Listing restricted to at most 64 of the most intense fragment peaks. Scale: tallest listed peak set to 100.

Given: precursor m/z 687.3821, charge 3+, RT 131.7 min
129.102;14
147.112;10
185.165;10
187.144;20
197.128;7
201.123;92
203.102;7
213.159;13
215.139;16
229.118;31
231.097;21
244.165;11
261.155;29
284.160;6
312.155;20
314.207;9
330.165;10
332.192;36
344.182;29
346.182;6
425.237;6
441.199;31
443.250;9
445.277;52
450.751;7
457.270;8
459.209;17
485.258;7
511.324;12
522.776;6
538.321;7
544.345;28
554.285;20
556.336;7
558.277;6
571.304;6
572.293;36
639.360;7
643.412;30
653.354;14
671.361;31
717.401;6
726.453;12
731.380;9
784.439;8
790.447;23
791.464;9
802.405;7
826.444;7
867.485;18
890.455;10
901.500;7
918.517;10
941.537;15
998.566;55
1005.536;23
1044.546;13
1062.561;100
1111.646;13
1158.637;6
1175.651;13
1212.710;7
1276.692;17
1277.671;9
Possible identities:
* DLTELVLTLGSQM(ox)VVLANK, probability 99%
Chemical formula: C90H158N22O30S; Theoretical neutral mass: 2059.1235 Da; Precursor mass error: +0.5 ppm; Cleavages seen: 17 of 18; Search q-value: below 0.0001; Species: Staphylococcus aureus; Measured neutral mass: 2059.124 Da; Residues the ladder does not order: D1-L2
Peak annotations: y1-H2O (129.102), y1 (147.112), int(LV-CO) (185.165), int(LT-CO) (187.144), int(LT-H2O) (197.128), a2 (201.123), int(TE-CO) (203.102), int(LV) (213.159), int(LT) (215.139), b2 (229.118), int(TE) (231.097), y2 (261.155), b3-H2O (312.155), int(VLT) (314.207), b3 (330.165), y3 (332.192), int(LTE) (344.182), int(M(ox)VV) (346.182), b4-H2O (441.199), int(TELV) (443.250), y4 (445.277), b4 (459.209), y10-H2O 2+ (522.776), y5 (544.345), b5-H2O (554.285), b5 (572.293), y6 (643.412), b6-H2O (653.354), b6 (671.361), y7-CH4SO (726.453), b7 (784.439), y7 (790.447), b8-H2O (867.485), y8 (918.517), y9-CH4SO (941.537), b9 (998.566), y9 (1005.536), y10-H2O (1044.546), y10 (1062.561), y11-CH4SO (1111.646), y11 (1175.651), y12 (1276.692)

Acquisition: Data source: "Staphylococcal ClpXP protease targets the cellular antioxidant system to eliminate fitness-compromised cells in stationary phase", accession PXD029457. The sample under study is from Staphylococcus aureus. 100 µg protein reduced (DTT), alkylated (iodoacetamide), trypsin digested, C18 cleaned; 500 ng on 50 cm PepMap C18 nanoLC, 155 min gradient; Orbitrap Fusion Lumos DDA, HCD, MS1 120k, MS2 30k. The peptides come from proteins digested with trypsin. Run on Orbitrap Fusion Lumos.